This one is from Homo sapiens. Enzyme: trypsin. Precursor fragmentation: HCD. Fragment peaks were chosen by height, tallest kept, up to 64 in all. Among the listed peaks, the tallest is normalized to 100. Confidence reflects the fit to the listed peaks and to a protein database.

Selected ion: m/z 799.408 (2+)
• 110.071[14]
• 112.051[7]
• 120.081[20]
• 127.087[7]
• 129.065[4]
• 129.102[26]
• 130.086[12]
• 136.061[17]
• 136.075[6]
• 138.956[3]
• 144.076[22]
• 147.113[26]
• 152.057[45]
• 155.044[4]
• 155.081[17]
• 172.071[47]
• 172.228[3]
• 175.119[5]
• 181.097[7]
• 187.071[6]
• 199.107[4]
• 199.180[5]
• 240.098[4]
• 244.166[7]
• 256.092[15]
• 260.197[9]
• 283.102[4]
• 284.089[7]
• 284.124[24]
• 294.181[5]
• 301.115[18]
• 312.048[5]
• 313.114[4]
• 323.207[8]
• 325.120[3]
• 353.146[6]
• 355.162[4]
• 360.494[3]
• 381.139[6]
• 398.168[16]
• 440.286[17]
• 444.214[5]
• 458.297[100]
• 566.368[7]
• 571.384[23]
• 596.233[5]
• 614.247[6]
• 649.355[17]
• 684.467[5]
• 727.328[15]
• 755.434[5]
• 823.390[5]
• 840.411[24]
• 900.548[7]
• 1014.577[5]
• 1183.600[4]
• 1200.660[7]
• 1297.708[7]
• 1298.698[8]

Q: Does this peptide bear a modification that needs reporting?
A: Yes, the peptide is modified: carbamylation on the N-terminus.

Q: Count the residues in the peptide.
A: Peptide length = 14 residues.

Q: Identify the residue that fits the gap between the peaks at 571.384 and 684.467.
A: They sit 113.083 apart, and that matches leucine or isoleucine (L/I) (residue mass 113.084).

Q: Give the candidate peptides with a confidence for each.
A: {"[Carbamyl]-QEPGENSEILPTLK": 0.99}

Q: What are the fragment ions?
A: int(PG-CO) 127.09, y1-H2O 129.10, y1-NH3 130.09, a1 144.08, y1 147.11, int(PG) 155.08, b1 172.07, int(PT-H2O) 181.10, int(GE) 187.07, int(PT) 199.11, y2 260.20, b2-H2O 283.10, b2-NH3 284.09, int(EPG) 284.12, b2 301.12, b3-NH3 381.14, b3 398.17, y4-H2O 440.29, y4 458.30, y5 571.38, int(PGENSE) 614.25, y12++ 649.36, y6 684.47, y8 900.55, y9 1014.58, y11-NH3 1183.60, y11 1200.66, y12 1297.71

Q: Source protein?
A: Glutathione peroxidase 3 (GPX3, P22352), residues 107 to 120.

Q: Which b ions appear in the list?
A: b1, b2 and b3.

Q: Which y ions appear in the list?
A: y1, y2, y4, y5, y6, y8, y9, y11 and y12.